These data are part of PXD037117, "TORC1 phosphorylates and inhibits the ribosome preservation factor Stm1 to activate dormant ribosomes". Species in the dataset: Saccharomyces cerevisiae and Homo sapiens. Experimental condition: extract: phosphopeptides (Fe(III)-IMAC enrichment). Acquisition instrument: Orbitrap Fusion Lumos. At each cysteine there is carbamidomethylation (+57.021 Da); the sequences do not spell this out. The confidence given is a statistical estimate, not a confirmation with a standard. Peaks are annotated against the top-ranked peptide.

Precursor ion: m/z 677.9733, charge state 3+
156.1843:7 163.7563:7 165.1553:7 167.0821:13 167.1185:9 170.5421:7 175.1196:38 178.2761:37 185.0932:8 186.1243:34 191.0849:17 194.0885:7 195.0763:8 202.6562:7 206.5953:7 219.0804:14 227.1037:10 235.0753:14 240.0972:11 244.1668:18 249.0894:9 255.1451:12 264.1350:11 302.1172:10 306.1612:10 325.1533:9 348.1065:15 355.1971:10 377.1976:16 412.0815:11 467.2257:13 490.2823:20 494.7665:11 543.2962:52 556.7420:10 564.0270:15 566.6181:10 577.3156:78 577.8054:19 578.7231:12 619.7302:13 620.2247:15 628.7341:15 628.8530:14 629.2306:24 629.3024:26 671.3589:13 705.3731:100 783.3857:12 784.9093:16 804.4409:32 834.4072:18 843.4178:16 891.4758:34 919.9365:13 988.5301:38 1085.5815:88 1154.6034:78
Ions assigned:
175.1196 y1
306.1612 y2
377.1976 y3
490.2823 y4
577.3156 y5
705.3731 y6
804.4409 y7
891.4758 y8
988.5301 y9
494.7665 y9²⁺
1085.5815 y10
543.2962 y10²⁺
783.3857 y15²⁺
235.0753 b2
1154.6034 y11-H3PO4
577.8054 y11-H3PO4²⁺
302.1172 b3-CH4SO
348.1065 b3-H2O
167.0821 internal-PS-H2O
185.0932 internal-PS
186.1243 internal-GK
191.0849 internal-SM-CO
219.0804 internal-SM
Match: M[Oxidation]SMTGAGKS[Phospho]PPSVQSLAMR (low, 60%); MSM[Oxidation]TGAGKS[Phospho]PPSVQSLAMR (very low, 35%)